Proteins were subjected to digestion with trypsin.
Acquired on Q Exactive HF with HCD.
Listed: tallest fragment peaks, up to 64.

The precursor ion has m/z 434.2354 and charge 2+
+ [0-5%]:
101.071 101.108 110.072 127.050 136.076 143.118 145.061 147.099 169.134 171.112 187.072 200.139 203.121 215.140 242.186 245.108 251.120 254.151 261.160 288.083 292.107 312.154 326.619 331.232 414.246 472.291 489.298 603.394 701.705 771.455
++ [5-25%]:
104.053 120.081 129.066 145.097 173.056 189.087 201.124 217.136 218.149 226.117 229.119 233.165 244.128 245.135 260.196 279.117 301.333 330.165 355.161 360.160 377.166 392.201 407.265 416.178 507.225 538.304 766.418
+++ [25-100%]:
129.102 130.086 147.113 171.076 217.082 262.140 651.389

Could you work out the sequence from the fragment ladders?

From precursor m/z 434.2354 and charge 2+, the neutral mass comes to 866.456 Da.

Take water plus a proton (19.018) as the start and read the y series from the C-terminus:
y1 147.113: +128.095 = K
y2 260.196: +113.083 = L/I
y3 407.265: +147.069 = F
y4 538.304: +131.039 = M
y5 651.389: +113.085 = L/I
y6 766.418: +115.029 = D
Remainder from the last y ion to MH+: 101.05 = T

b series from the N-terminal end, starting value H+ (1.007):
b2 217.082: +216.075 = a gap that may be C + L/I, or D + T, or E + S (this step gives no order)
b3 330.165: +113.083 = L/I

With a calculated mass of 866.457 Da, TDLMFLK is the matched peptide. The masses do not tell L from I, so that choice is not read from the ladders.

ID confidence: 0.99
Labelled peaks: 147.113 y1 | 129.102 y1-H2O | 130.086 y1-NH3 | 651.389 y5 | 217.082 b2 | 407.265 y3 | 189.087 a2 | 260.196 y2 | 538.304 y4 | 392.201 internal LMF | 766.418 y6 | 120.081 imm. F | 360.160 internal DLM | 104.053 imm. M | 507.225 internal DLMF | 330.165 b3 | 101.108 imm. K | 242.186 y2-H2O | 312.154 b3-H2O